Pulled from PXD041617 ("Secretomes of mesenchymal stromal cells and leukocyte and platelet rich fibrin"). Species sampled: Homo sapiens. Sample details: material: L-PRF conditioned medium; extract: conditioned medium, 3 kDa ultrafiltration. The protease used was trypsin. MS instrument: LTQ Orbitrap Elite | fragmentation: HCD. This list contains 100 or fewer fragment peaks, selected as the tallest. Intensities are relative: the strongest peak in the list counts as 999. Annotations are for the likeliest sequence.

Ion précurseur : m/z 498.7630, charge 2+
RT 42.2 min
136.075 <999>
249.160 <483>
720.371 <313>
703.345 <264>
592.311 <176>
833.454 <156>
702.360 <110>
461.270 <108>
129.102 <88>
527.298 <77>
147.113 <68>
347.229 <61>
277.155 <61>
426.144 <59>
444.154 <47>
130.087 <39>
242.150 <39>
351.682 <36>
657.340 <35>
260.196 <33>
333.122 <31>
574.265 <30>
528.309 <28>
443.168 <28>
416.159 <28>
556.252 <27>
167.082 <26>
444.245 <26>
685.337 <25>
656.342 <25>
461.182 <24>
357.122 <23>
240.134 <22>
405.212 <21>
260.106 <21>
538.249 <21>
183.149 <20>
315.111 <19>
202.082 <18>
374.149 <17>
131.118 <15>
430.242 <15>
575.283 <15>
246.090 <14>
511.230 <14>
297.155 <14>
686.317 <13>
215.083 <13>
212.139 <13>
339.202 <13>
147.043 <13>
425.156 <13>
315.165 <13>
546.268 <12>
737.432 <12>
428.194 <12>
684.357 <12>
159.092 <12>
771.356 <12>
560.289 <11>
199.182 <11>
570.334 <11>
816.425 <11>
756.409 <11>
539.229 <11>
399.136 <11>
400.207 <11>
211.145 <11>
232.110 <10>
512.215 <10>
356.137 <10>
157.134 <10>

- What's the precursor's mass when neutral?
  The value is 995.511 Da, the product of (m/z − 1.00728) and 2.

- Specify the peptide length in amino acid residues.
  Number of residues: 8.

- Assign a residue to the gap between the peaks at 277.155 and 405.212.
  The spacing of 128.057 matches glutamine (Q), whose residue mass is 128.059.

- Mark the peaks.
  147.11 → y(1)
260.20 → y(2)
347.23 → y(3)
461.27 → y(4)
592.31 → y(5)
720.37 → y(6)
833.45 → y(7)
277.16 → b(2)
405.21 → b(3)
129.10 → y(1)-H2O
130.09 → y(1)-NH3
444.25 → y(4)-NH3
575.28 → y(5)-NH3
702.36 → y(6)-H2O
703.35 → y(6)-NH3
351.68 → y(6)-H2O++
816.43 → y(7)-NH3
249.16 → a(2)
202.08 → internal NS
232.11 → internal QM-CO
242.15 → internal LQ
246.09 → internal MN
260.11 → internal QM
297.16 → internal NSL-H2O
315.11 → internal MNS-H2O
315.17 → internal NSL
333.12 → internal MNS
374.15 → internal QMN
461.18 → internal QMNS
136.08 → Y immonium

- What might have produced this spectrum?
  #1 YLQMNSLK (confident)

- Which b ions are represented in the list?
  b2 and b3.

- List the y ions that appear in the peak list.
  y1, y2, y3, y4, y5, y6 and y7.

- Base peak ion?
  Ion: Y immonium. m/z: 136.075. Corresponds to the immonium ion of tyrosine.